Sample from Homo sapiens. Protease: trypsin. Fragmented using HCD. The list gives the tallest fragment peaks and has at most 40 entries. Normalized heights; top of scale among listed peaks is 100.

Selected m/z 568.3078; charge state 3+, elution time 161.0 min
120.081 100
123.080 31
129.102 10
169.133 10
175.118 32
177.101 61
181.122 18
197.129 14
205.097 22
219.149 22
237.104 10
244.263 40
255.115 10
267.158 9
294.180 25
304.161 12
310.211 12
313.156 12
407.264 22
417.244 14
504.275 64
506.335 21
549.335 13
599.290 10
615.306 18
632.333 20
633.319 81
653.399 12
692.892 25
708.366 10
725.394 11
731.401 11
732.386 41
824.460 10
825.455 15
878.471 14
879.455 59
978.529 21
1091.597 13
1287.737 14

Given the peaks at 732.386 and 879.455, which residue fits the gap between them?
Delta = 147.069; match: phenylalanine (F) (residue mass 147.068).

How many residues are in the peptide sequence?
Peptide length = 15 residues.

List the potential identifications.
GFNPPVLVFVQ[Deamidated]SIER
Confidence: 99%
Other candidates: nothing close

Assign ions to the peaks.
120.08 Imm-F
633.32 y5
504.28 y4
177.10 a2
879.46 y7
732.39 y6
175.12 y1
294.18 internal PPV
692.89 y12²⁺
407.26 internal PPVL
205.10 b2
978.53 y8
506.34 internal PPVLV
615.31 y5-H2O
197.13 internal PV
417.24 y3
1287.74 y11
1091.60 y9
304.16 y2
310.21 internal PVL
653.40 internal PPVLVF
725.39 b7
708.37 b7-NH3
169.13 internal PV-CO
824.46 b8

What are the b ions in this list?
b2, b7 and b8.

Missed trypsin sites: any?
Missed cleavages: none.

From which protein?
Probable ATP-dependent RNA helicase DDX52 (DDX52, Q9Y2R4), residues 410 to 424.

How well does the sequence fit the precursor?
The theoretical m/z is 568.3103, which gives an error of -4.4 ppm.